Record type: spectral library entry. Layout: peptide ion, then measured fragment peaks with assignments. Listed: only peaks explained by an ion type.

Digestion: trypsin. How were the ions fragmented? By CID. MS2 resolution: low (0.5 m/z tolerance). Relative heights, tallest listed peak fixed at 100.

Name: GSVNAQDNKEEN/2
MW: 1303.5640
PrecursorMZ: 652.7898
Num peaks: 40
244.04 12 b3 or y2-H2O
262.03 7 y2
358.21 8 b4
411.16 11 b5-H2O
412.18 12 b5-NH3
429.18 16 b5
519.20 18 y4
522.34 28 b10++ or y9-H2O++
531.34 23 y9++
539.22 11 b6-H2O
540.24 18 b6-NH3
557.15 14 b6
580.72 32 y10++
586.80 100 b11++
616.31 10 y5-NH3
633.33 23 y5
643.93 86 p-H2O++
672.36 14 b7
730.45 7 y6-H2O
748.32 63 y6
749.39 12 y6 isotope
769.34 8 b8-NH3
786.34 6 b8
858.34 8 y7-H2O
859.39 22 y7-NH3
876.37 53 y7
877.43 10 y7 isotope
914.34 20 b9
929.36 7 y8-H2O
947.38 34 y8
948.37 7 y8 isotope
1026.50 19 b10-NH3
1043.49 49 b10
1044.49 22 b10 isotope
1061.47 29 y9
1062.49 7 y9 isotope
1155.45 24 b11-NH3
1156.58 9 b11-NH3 isotope
1172.53 71 b11
1173.51 22 b11 isotope
Confidence in the match: 99%

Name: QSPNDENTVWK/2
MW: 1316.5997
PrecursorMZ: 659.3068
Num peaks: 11
333.22 6 y2
525.22 2 b5-NH3
533.29 2 y4
542.26 2 b5
551.93 16 y9++
647.50 3 y5
650.46 100 p-H2O++
776.43 6 y6
777.45 1 y6 isotope
1102.39 5 y9
1103.43 2 y9 isotope
Confidence in the match: 99%

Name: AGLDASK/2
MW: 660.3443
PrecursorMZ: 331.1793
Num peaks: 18
101.09 2 a2
129.02 19 b2
147.17 2 y1
214.19 1 a3
234.15 4 y2
242.12 14 b3
267.13 26 y5++
295.65 4 y6++
305.19 13 y3
322.25 12 p-H2O++
357.15 9 b4
420.20 66 y4
421.18 3 y4 isotope
428.30 3 b5
533.31 100 y5
534.33 5 y5 isotope
590.36 62 y6
591.34 4 y6 isotope
Confidence in the match: 99%